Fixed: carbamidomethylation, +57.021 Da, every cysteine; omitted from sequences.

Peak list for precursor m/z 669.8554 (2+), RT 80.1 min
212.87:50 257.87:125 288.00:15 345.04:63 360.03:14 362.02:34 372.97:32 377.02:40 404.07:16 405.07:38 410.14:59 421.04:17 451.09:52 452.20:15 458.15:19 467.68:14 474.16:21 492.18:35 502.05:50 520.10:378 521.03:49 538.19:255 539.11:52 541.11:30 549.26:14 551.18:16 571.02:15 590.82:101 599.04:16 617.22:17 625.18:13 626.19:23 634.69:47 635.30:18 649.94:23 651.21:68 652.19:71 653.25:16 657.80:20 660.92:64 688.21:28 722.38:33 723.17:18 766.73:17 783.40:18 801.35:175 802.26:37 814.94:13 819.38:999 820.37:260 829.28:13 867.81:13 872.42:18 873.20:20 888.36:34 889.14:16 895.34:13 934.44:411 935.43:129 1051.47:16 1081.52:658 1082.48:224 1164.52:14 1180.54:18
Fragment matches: [(451.09, "y3 +YLR"), (538.19, "y4 +S"), (651.21, "y5 +I"), (722.38, "y6 +A"), (819.38, "y7 +P"), (410.14, "y7^2+"), (934.44, "y8 +D"), (1081.52, "y9 +F"), (541.11, "y9^2+"), (590.82, "y10^2+ +V"), (257.87, "b3 +TGV"), (405.07, "b4 +F"), (520.10, "b5 +D"), (688.21, "b7 +PA"), (801.35, "b8 +I"), (888.36, "b9 +S"), (502.05, "b5-H2O"), (377.02, "a4"), (492.18, "a5"), (660.92, "prec-H2O^2+"), (452.20, "y3 13C"), (521.03, "b5 13C"), (539.11, "y4 13C"), (820.37, "y7 13C"), (935.43, "y8 13C"), (1082.48, "y9 13C")]
Ranking:
- TGVFDPAISYLR (99%)
Calculated monoisotopic mass: 1337.6980 Da
Mass error: -1.3 ppm
Share of listed intensity explained: 84%
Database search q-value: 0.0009
Neutral mass: 1337.696 Da
Termini: one end was not made by the enzyme
Stretches of unproven order: T1-G2, Y10-R12

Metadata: organism=Rhizobium cf. leguminosarum. Conditions of this sample: material: whole cell lysate; treatment: sulfoquinovose. The digestion used trypsin. Spectra were acquired by CID fragmentation; the instrument was LTQ Orbitrap Elite. Fragment m/z values are accurate only to about 0.5.